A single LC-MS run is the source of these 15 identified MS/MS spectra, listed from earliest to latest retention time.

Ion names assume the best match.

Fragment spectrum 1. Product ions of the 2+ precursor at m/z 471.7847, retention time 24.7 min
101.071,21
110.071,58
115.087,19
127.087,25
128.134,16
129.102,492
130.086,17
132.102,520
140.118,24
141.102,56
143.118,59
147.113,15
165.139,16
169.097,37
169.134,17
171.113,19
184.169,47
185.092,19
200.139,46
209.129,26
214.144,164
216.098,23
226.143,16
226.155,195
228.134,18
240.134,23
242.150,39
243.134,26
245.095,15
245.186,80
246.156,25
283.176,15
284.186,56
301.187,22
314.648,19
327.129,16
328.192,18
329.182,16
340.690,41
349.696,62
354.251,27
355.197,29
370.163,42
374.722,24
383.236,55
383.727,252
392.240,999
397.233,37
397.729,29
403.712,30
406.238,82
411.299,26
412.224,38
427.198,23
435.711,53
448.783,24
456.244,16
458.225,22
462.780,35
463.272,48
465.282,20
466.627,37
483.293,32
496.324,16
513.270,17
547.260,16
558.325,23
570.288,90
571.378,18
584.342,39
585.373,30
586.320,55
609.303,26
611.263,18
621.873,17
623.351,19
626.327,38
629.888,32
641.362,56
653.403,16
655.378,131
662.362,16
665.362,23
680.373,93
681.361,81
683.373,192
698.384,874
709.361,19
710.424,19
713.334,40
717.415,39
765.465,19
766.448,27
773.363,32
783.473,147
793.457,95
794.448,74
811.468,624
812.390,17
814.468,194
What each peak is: {"y1 +L": 132.102, "y2 +I": 245.186, "y7": 717.415, "y8 +P": 814.468, "b2 +KP": 226.155, "b3 +K": 354.251, "b4 +E": 483.293, "b4^2": 242.150, "b5 +T": 584.342, "b6 +G": 641.362, "b7 +G": 698.384, "b7^2": 349.696, "b8 +I": 811.468, "b8^2": 406.238, "b2-17": 209.129, "b4-18": 465.282, "b6-18": 623.351, "b7-18": 680.373, "b7-17": 681.361, "b7-18^2": 340.690, "b8-18": 793.457, "b8-17": 794.448, "b8-18^2": 397.233, "a8": 783.473, "precursor-18^2": 462.780, "precursor-17^2": 463.272, "int(GI-28)": 143.118, "int(GI)": 171.113, "int(TGG)": 216.098, "int(GGI)": 228.134, "int(TGGI)": 329.182, "int(PKE)": 355.197, "int(PKET)": 456.244, "int(PKETG)": 513.270, "int(PKETGG)": 570.288}
Peptide: KPKETGGIL
P(correct): 99%
Protein's organism: Homo sapiens

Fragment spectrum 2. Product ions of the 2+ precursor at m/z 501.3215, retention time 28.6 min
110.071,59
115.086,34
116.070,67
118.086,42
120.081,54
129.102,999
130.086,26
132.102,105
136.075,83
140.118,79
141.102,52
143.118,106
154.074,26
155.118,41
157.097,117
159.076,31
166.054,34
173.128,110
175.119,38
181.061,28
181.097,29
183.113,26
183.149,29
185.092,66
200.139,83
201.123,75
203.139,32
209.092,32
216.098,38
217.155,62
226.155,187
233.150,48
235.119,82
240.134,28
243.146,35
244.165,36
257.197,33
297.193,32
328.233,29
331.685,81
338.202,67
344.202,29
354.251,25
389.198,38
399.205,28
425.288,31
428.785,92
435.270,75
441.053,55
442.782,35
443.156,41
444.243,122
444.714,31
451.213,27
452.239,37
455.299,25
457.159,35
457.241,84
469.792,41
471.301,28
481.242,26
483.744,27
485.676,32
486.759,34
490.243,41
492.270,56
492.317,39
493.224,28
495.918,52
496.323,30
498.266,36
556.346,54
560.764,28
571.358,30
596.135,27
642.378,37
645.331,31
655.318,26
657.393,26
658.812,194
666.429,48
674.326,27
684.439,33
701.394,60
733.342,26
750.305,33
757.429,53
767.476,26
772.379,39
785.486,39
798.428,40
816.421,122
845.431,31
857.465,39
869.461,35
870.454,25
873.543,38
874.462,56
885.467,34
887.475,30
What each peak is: {"y1 +V": 118.086, "y2 +V": 217.155, "y8": 873.543, "b5": 571.358, "b6 +I": 684.439, "b7 +T": 785.486, "b8^2 +V": 442.782, "b6-18": 666.429, "b7-18": 767.476, "precursor-18^2": 492.317}
Peptide: KTVNKITVV
P(correct): 90%
Protein's organism: Homo sapiens

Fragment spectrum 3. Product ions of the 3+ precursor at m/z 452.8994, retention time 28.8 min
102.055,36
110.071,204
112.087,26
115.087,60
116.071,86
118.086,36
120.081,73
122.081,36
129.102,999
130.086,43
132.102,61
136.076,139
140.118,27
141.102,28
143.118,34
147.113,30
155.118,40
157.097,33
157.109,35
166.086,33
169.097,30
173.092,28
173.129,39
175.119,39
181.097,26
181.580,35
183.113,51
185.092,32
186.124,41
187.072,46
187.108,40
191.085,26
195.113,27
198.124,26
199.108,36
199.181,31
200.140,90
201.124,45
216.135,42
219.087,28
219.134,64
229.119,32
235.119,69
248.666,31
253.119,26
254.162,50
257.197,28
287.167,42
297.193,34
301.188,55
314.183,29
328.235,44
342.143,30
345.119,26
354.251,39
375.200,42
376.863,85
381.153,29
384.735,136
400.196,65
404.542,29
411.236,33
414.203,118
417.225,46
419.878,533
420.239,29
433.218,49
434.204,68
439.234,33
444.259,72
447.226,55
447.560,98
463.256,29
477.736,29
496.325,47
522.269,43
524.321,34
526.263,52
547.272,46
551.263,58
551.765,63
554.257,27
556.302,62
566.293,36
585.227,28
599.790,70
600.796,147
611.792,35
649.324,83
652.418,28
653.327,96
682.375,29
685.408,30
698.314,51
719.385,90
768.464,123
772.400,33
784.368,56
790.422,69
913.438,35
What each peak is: {"y1 +V": 118.086, "y4 +YRE": 566.293, "y5 +S": 653.327, "y6 +M": 784.368, "y9^2 +PYR": 600.796, "b2 +RP": 254.162, "b3 +Y": 417.225, "b4^2 +R": 287.167, "b7^2 +MSY": 477.736, "y2-18": 229.119, "b3-17": 400.196, "b4-17": 556.302, "b8-17^2": 547.272, "b9-17^2": 611.792, "precursor-17^3": 447.226, "immonium E": 102.055, "immonium R-17": 112.087, "immonium Y": 136.076}
Peptide: RPYRMSYREV
P(correct): 99%
Protein's organism: Homo sapiens

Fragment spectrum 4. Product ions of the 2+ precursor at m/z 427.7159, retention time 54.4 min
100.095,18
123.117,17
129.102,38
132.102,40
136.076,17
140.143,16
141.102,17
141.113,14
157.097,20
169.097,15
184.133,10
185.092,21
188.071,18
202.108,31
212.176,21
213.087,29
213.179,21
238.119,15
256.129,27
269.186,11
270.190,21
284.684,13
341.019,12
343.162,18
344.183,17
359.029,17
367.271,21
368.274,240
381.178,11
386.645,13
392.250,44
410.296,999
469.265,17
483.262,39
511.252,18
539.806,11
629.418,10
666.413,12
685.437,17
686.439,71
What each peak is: {"y1 +L": 132.102, "y3 +PD": 344.183, "b2 +SP": 185.092, "b3 +A": 256.129, "b4 +S": 343.162, "b6 +PA": 511.252, "b3-18": 238.119, "a2": 157.097}
Peptide: SPASPAPDL
P(correct): 90%
Protein's organism: Homo sapiens

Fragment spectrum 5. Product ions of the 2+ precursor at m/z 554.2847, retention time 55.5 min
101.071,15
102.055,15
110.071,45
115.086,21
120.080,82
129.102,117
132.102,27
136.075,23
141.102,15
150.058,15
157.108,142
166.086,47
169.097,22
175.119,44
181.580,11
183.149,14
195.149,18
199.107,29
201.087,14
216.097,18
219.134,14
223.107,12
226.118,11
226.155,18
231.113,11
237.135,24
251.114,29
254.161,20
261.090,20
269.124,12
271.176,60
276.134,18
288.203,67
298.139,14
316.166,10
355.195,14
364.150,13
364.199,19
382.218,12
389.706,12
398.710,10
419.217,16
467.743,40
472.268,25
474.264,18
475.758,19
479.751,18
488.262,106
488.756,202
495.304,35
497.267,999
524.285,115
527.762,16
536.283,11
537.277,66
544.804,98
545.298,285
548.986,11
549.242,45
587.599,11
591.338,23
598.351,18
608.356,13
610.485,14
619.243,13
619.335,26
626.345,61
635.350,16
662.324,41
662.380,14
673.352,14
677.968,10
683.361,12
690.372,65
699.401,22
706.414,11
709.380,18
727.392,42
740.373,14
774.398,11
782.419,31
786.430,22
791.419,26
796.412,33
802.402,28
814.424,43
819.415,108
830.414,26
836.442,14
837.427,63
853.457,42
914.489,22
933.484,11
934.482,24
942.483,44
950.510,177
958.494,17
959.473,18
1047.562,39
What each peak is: {"y1 +F": 166.086, "b2 +RP": 254.161, "b3 +Q": 382.218, "b4 +L": 495.304, "b5 +M": 626.345, "b6 +T": 727.392, "b6^2": 364.199, "b7 +S": 814.424, "b8 +Q": 942.483, "y2-18": 276.134, "y3-17": 364.150, "b2-17": 237.135, "b6-18": 709.380, "b6-18^2": 355.195, "b7-18": 796.412, "b7-18^2": 398.710, "a5": 598.351, "a6": 699.401, "a7": 786.430, "a8": 914.489, "immonium Q": 101.071, "immonium F": 120.080}
Peptide: RPQLMTSQF
P(correct): 90%
Protein's organism: Homo sapiens
Another precursor seems to contribute: RPAFFAERL, charge 2, m/z 553.81; its peaks: y1 132.102, y2 288.203, b4 472.268, b5 619.335, y5 635.350, b6 690.372, y6 782.419, b7 819.415, y7 853.457, y8 950.510

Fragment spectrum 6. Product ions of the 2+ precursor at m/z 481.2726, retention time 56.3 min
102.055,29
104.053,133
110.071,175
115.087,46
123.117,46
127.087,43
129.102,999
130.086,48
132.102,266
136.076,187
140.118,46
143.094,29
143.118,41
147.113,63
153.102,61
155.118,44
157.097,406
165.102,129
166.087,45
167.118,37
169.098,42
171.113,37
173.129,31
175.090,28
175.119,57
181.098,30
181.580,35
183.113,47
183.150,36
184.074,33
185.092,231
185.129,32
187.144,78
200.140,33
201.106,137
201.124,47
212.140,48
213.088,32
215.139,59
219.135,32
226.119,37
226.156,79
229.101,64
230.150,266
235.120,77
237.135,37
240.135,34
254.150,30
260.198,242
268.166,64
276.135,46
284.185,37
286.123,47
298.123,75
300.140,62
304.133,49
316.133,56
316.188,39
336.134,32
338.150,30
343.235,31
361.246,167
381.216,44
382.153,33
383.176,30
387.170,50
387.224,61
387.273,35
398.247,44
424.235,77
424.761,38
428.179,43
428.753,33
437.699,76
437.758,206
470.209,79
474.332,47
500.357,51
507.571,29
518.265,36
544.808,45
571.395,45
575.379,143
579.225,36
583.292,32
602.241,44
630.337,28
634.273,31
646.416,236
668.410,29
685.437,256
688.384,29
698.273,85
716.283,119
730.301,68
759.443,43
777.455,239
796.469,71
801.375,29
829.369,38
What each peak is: {"y1 +I": 132.102, "y2 +K": 260.198, "y3 +T": 361.246, "y4 +I": 474.332, "y5 +T": 575.379, "y6 +A": 646.416, "y7 +M": 777.455, "y8^2 +P": 437.758, "b2 +SP": 185.092, "b3 +M": 316.133, "b4 +A": 387.170, "y3-18": 343.235, "y7-18": 759.443, "y8-18^2": 428.753, "b3-18": 298.123, "b5-18": 470.209, "b6-18": 583.292, "a2": 157.097, "int(MAT-18)": 286.123, "int(PMA)": 300.140, "int(MAT)": 304.133, "int(TIT)": 316.188, "int(ATIT)": 387.224, "immonium M": 104.053}
Peptide: SPMATITKI
P(correct): 99%
Protein's organism: Homo sapiens

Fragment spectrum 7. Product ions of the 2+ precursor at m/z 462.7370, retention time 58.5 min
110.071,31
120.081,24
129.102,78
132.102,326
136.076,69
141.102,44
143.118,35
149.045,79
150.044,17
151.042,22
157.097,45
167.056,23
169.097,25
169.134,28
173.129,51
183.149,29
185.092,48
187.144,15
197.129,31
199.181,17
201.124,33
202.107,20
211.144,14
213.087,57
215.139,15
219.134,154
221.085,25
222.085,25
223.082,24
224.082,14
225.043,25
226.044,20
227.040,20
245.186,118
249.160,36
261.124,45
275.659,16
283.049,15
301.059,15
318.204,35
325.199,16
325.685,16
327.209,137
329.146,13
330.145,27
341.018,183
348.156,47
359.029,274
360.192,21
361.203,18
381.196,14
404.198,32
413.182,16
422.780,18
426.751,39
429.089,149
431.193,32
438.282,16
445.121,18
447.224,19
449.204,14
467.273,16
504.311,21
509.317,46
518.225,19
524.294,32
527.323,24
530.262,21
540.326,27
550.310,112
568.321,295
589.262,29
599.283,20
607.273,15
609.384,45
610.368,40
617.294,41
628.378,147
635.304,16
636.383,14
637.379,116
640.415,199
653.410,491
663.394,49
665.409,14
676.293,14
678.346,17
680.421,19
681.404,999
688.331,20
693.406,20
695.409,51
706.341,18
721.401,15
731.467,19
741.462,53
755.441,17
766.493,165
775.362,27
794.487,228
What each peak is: {"y1 +L": 132.102, "y2 +S": 219.134, "b2 +VP": 197.129, "b3 +Y": 360.192, "b4 +S": 447.224, "b6 +TS": 635.304, "b7 +A": 706.341, "y2-18": 201.124, "b5-18": 530.262, "b6-18": 617.294, "b7-18": 688.331, "b8-18": 775.362, "a2": 169.134, "a7": 678.346, "immonium Y": 136.076}
Peptide: VPYSTSASL
P(correct): 90%
Protein's organism: Homo sapiens

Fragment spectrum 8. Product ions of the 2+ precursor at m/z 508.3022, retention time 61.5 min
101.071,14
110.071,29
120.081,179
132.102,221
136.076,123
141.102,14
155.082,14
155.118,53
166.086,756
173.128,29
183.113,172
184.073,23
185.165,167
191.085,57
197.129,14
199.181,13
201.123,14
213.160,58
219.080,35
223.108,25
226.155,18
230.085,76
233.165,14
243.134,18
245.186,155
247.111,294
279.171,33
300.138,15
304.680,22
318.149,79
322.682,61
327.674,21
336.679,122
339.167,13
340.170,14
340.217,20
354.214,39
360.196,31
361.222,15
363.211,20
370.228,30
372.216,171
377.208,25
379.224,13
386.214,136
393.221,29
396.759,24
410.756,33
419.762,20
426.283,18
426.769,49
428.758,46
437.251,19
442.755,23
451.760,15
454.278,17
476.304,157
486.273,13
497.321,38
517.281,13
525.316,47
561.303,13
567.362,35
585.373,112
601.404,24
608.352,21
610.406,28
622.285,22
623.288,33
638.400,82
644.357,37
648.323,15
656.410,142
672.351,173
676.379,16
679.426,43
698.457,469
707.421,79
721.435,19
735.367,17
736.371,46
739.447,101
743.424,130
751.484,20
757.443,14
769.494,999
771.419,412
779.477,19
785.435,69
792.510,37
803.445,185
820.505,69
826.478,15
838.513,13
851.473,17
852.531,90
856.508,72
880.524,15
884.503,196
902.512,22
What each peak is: {"y1 +L": 132.102, "y2 +L": 245.186, "y5 +RTV": 601.404, "y6 +P": 698.457, "y7 +A": 769.494, "b2 +VM[+15.9949]": 247.111, "b3 +A": 318.149, "b6 +PRT": 672.351, "b6^2": 336.679, "b7 +V": 771.419, "b7^2": 386.214, "b8 +L": 884.503, "b8^2": 442.755, "y7-18": 751.484, "y8-64": 852.531, "b2-64": 183.113, "b3-18": 300.138, "b6-64": 608.352, "b6-18^2": 327.674, "b7-64": 707.421, "b7-18^2": 377.208, "b8-64": 820.505, "a6": 644.357, "a7": 743.424, "a8": 856.508, "precursor-64^2": 476.304, "int(TV-28)": 173.128, "int(VL-28)": 185.165, "int(M[+15.9949]A-28)": 191.085, "int(TV)": 201.123, "int(VL)": 213.160, "int(M[+15.9949]A)": 219.080, "int(PRTV)": 454.278, "int(PRTVL)": 567.362}
Peptide: VM[+15.9949]APRTVLL
P(correct): 99%
Protein's organism: Homo sapiens

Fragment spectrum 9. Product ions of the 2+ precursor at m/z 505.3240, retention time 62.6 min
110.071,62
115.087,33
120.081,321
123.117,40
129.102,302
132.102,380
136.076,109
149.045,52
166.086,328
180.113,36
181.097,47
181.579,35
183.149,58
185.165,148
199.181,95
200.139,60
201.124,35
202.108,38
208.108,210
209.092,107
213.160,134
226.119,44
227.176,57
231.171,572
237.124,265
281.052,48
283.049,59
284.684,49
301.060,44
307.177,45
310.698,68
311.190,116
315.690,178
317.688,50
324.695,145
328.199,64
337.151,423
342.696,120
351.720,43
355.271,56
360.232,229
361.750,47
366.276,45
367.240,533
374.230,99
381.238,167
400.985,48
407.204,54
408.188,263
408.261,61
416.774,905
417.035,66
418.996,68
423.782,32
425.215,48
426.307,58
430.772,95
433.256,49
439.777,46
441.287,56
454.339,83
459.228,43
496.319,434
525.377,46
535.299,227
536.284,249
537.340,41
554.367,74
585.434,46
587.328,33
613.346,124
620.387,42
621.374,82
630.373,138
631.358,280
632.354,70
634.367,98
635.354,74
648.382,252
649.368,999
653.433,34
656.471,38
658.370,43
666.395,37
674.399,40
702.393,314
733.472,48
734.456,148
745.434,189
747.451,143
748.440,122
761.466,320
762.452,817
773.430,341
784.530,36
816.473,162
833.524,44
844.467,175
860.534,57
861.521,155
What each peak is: {"y1 +L": 132.102, "y2 +V": 231.171, "y5 +KII": 585.434, "y6 +A": 656.471, "y7 +Q": 784.530, "b2 +QP": 226.119, "b4 +QA": 425.215, "b6 +KI": 666.395, "b8^2 +IV": 439.777, "y2-18": 213.160, "b2-18": 208.108, "b2-17": 209.092, "b3-17": 337.151, "b4-18": 407.204, "b4-17": 408.188, "b5-18": 535.299, "b5-17": 536.284, "b6-18": 648.382, "b6-17": 649.368, "b6-18^2": 324.695, "b7-18": 761.466, "b7-17": 762.452, "b7-18^2": 381.238, "b8-18": 860.534, "b8-17": 861.521, "b8-18^2": 430.772, "precursor-18^2": 496.319, "int(II-28)": 199.181, "int(AK)": 200.139, "int(II)": 227.176, "int(QAK)": 328.199, "int(KII)": 355.271, "int(AKII)": 426.307, "int(KIIV)": 454.339}
Peptide: QPQAKIIVL
P(correct): 99%
Protein's organism: Homo sapiens

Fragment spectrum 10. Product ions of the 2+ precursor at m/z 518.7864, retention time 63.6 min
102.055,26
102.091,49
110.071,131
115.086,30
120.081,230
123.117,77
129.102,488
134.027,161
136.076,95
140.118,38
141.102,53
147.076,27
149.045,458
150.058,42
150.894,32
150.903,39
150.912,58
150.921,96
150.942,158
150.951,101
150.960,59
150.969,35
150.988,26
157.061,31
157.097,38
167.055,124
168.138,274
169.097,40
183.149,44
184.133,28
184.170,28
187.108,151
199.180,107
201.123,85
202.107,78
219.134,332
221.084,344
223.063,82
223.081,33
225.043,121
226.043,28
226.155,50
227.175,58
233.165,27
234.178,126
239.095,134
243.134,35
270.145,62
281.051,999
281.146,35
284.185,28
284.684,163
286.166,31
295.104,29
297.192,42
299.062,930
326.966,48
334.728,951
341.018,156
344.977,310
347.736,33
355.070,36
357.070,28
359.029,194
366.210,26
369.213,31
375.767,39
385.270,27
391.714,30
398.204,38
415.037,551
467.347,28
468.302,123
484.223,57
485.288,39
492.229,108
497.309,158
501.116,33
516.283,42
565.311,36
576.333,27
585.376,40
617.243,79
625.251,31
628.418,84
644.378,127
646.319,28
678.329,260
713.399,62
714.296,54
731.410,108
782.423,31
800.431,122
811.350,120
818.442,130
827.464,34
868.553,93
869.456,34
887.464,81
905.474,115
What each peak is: {"y2 +SL": 219.134, "b2 +KP": 226.155, "b3 +A": 297.192, "b5 +SL": 497.309, "b6 +F": 644.378, "b7 +S": 731.410, "b7^2": 366.210, "b8 +S": 818.442, "b9 +S": 905.474, "y2-18": 201.123, "b7-18": 713.399, "b8-18": 800.431, "b9-18": 887.464, "immonium F": 120.081}
Peptide: KPASLFSSSL
P(correct): 90%
Protein's organism: Homo sapiens

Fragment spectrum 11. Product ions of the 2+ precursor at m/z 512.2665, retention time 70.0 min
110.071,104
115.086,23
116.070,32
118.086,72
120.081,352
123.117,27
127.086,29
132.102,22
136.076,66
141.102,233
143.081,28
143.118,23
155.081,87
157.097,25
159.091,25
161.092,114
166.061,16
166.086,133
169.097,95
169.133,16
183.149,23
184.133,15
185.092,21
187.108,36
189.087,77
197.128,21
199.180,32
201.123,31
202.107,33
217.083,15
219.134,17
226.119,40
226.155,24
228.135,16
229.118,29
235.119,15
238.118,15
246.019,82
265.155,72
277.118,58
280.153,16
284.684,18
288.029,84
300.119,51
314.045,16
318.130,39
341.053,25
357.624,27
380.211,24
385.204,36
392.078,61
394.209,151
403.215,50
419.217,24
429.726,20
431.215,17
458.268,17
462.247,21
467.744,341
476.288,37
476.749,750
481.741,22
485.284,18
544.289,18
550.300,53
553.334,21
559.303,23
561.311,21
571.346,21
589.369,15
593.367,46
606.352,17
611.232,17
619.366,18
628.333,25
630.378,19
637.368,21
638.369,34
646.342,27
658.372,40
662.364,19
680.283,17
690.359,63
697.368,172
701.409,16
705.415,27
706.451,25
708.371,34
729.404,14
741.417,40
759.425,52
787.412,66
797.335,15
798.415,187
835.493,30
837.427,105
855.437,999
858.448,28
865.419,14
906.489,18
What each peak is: {"y1 +F": 166.086, "y4 +RVE": 550.300, "y5 +F": 697.368, "y6 +T": 798.415, "y7 +G": 855.437, "y8^2 +P": 476.749, "b2 +AP": 169.097, "b3 +G": 226.119, "b7": 729.404, "b8 +E": 858.448, "b8^2": 429.726, "y2-18": 277.118, "y7-18": 837.427, "y7-18^2": 419.217, "y8-18^2": 467.744, "a2": 141.102, "a7": 701.409, "int(PG-28)": 127.086, "int(PG)": 155.081, "int(VE-28)": 201.123, "int(VE)": 229.118, "int(GTFR)": 462.247, "int(PGTFR)": 559.303, "int(PGTFRV)": 658.372, "immonium F": 120.081}
Peptide: APGTFRVEF
P(correct): 99%
Protein's organism: Homo sapiens

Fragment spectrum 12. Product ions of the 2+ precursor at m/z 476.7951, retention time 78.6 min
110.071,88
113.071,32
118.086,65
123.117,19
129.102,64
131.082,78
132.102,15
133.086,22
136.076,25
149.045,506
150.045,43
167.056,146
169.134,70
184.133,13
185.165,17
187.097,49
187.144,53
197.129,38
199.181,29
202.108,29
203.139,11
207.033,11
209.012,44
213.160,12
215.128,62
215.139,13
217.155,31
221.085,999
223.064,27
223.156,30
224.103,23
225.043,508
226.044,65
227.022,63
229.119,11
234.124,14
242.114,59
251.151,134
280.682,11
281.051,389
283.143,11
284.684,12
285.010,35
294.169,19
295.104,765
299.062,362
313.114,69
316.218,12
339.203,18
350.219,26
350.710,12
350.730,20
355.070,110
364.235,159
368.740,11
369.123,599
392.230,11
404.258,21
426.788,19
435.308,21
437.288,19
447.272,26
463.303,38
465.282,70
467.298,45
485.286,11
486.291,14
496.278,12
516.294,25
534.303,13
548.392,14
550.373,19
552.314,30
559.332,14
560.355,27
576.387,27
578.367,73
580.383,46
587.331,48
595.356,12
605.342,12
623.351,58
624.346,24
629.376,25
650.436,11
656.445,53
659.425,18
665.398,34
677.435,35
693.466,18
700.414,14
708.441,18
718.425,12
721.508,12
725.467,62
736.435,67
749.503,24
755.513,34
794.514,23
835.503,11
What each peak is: {"y1 +V": 118.086, "y2 +V": 217.155, "y4 +HL": 467.298, "y5 +L": 580.383, "y6 +I": 693.466, "y7 +T": 794.514, "b5": 486.291, "b6 +H": 623.351, "b7 +L": 736.435, "b8 +V": 835.503, "b3-18": 242.114, "b6-18": 605.342, "b7-18": 718.425, "a2": 131.082, "a6": 595.356, "a7": 708.441, "immonium H": 110.071}
Peptide: ASTILHLVV
P(correct): 90%
Protein's organism: Homo sapiens

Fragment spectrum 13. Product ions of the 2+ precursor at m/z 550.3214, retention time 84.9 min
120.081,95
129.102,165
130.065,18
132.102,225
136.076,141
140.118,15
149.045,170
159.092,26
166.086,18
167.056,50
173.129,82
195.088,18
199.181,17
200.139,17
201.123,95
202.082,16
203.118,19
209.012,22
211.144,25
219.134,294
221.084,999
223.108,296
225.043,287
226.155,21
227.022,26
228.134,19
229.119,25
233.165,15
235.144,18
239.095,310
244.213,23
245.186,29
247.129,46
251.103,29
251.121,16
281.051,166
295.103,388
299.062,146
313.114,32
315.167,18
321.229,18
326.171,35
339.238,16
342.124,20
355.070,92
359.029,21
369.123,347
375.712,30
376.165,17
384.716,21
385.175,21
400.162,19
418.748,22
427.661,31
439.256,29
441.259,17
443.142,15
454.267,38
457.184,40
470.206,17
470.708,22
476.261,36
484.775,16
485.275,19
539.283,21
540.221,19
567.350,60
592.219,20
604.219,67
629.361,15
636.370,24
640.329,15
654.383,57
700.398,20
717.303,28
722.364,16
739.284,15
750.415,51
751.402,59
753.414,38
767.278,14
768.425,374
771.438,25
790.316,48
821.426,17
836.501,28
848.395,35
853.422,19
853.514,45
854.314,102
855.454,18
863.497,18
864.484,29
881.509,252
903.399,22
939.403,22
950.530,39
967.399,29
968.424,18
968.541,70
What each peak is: {"y1 +L": 132.102, "y2 +S": 219.134, "b2 +KP": 226.155, "b3 +L": 339.238, "b4 +D": 454.267, "b5 +L": 567.350, "b6 +S": 654.383, "b7 +N": 768.425, "b7^2": 384.716, "b8 +L": 881.509, "b8^2": 441.259, "b9 +S": 968.541, "b9^2": 484.775, "y2-18": 201.123, "b3-18": 321.229, "b6-18": 636.370, "b7-18": 750.415, "b7-17": 751.402, "b7-18^2": 375.712, "b8-18": 863.497, "b8-17": 864.484, "b9-18": 950.530, "b9-17^2": 476.261, "a8": 853.514, "int(LSN)": 315.167, "int(PLD)": 326.171, "int(PLDL)": 439.256, "int(PLDLSN)": 640.329, "b9^2 isotope": 485.275}
Peptide: KPLDLSNLSL
P(correct): 99%
Protein's organism: Homo sapiens
Another precursor seems to contribute: SYM[+15.9949]GHFDLL, charge 2, m/z 549.75; its peaks: y2 245.186, b2 251.103, b5 592.219, b6 739.284, y7 848.395, b7 854.314, b8 967.399

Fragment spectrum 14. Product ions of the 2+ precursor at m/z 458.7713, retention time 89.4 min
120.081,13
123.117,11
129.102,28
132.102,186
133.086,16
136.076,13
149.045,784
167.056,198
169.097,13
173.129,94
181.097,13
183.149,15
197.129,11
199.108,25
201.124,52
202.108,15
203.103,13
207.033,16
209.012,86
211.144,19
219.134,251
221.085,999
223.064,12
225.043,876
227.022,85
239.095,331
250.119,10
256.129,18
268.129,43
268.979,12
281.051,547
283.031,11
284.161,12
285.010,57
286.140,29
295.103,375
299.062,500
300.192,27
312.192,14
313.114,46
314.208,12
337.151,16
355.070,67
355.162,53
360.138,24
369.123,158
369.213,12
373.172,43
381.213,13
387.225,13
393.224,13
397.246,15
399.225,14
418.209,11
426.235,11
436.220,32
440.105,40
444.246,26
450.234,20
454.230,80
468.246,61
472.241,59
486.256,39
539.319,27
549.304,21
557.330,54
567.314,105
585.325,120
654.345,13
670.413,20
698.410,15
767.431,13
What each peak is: {"y1 +L": 132.102, "y2 +S": 219.134, "b2 +IP": 211.144, "b3 +T": 312.192, "b4 +S": 399.225, "b5 +S": 486.256, "b6 +V": 585.325, "b7 +L": 698.410, "y2-18": 201.124, "y3-18": 314.208, "b4-18": 381.213, "b5-18": 468.246, "b6-18": 567.314, "b8-18": 767.431, "a2": 183.149, "a6": 557.330, "a7": 670.413}
Peptide: IPTSSVLSL
P(correct): 90%
Protein's organism: Homo sapiens

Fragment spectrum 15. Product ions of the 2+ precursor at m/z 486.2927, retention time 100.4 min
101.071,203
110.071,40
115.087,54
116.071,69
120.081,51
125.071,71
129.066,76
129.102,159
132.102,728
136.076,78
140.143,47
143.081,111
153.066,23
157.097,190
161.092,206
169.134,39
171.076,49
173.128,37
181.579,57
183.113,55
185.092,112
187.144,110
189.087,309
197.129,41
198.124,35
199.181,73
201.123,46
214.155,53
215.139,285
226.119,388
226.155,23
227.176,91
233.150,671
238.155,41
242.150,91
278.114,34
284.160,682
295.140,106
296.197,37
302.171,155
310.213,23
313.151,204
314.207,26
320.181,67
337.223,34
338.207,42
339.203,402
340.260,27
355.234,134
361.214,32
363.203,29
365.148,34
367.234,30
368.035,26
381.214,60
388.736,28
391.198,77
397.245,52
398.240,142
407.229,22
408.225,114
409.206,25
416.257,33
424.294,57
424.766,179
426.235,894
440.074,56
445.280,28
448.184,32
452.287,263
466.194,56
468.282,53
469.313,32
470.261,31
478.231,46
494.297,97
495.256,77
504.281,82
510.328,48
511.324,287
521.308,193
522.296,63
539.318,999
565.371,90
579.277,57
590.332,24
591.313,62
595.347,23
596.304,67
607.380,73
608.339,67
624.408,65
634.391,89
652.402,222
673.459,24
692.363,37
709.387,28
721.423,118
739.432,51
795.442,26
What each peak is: {"y1 +L": 132.102, "y2 +T": 233.150, "y3 +S": 320.181, "b2 +QP": 226.119, "b3 +L": 339.203, "b4 +S": 426.235, "b5 +L": 539.318, "b6 +L": 652.402, "b7 +S": 739.432, "y2-18": 215.139, "y3-18": 302.171, "b4-18": 408.225, "b4-17": 409.206, "b5-18": 521.308, "b5-17": 522.296, "b6-18": 634.391, "b7-18": 721.423, "a1": 101.071, "a2": 198.124, "a4": 398.240, "a5": 511.324, "a6": 624.408, "int(ST-28)": 161.092, "int(ST-18)": 171.076, "int(LS-28)": 173.128, "int(LS-18)": 183.113, "int(ST)": 189.087, "int(LL-28)": 199.181, "int(LS)": 201.123, "int(LL)": 227.176, "int(LSL-18)": 296.197, "int(LSL)": 314.207}
Peptide: QPLSLLSTL
P(correct): 99%
Protein's organism: Homo sapiens

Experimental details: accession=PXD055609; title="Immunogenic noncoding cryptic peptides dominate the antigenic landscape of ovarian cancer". Taxonomy: Homo sapiens. Tumor tissue or ascites cells lysed in detergent buffer, precleared on Protein A-Sepharose, HLA class I-peptide complexes immunoaffinity-enriched, peptides eluted with 1% TFA and C18 stage-tip purified; LC-MS/MS on Orbitrap Eclipse, searched against RNA-seq-derived noncoding database. No protease was used to prepare these peptides. Mass spectrometer Orbitrap Eclipse, fragmentation HCD.